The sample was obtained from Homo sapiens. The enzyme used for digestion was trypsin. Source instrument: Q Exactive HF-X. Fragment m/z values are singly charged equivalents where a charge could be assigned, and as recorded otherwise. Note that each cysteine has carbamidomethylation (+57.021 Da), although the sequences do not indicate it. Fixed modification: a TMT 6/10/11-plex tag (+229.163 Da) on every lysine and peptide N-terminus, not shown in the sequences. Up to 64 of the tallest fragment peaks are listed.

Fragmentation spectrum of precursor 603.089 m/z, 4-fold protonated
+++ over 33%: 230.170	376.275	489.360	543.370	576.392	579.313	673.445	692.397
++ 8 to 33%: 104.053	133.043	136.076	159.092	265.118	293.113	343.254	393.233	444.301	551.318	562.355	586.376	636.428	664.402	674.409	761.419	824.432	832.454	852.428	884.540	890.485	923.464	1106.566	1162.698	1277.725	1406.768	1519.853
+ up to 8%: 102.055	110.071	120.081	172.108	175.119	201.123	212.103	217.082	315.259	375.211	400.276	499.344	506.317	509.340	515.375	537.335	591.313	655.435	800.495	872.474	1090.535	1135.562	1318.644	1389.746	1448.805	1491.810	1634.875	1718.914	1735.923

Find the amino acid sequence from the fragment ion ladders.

The precursor is at m/z 603.089, its charge is 4+, and its neutral mass is 2408.327 Da.

y ladder, read from the C-terminal end, beginning with water plus a proton (19.018):
y1 376.275: +357.257 = K(+229.16)
y2 562.355: +186.080 = W
y? 1162.698: +600.343 = residues left unassigned
y? 1277.725: +115.027 = D
y? 1406.768: +129.043 = E
y? 1519.853: +113.085 = L/I
y? 1634.875: +115.022 = D
y? 1735.923: +101.048 = T
MH+ minus the last y ion: 673.41 = residues left unassigned

b series | from N-terminus | start H+ (1.007):
b1 343.254: +342.247 = L/I with the terminal +229.16
b2 444.301: +101.047 = T
b3 543.370: +99.069 = V
b4 674.409: +131.039 = M
b6 890.485: +216.076 = a gap (could be D + T, or E + S, in either order)

That gives LTVMTDLED[600.343]WK; these steps do not settle the rest. L is written for L/I.

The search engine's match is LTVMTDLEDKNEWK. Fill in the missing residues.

K[TMT6plex]NE accounts for the 600.343 gap (calc. 600.343).
Calculated mass 2408.323 Da; observed 2408.327 Da.

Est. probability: 99%
Peak assignments: 376.275: y1 | 562.355: y2 | 1162.698: y5 | 1277.725: y6 | 1406.768: y7 | 1519.853: y8 | 1634.875: y9 | 1735.923: y10 | 579.313: y10+++ | 343.254: b1 | 444.301: b2 | 543.370: b3 | 674.409: b4 | 890.485: b6 | 1389.746: y7-NH3 | 872.474: b6-H2O | 315.259: a1 | 515.375: a3 | 201.123: int(TV) | 217.082: int(TD) | 102.055: Imm-E | 104.053: Imm-M | 159.092: Imm-W | 230.170: intact tag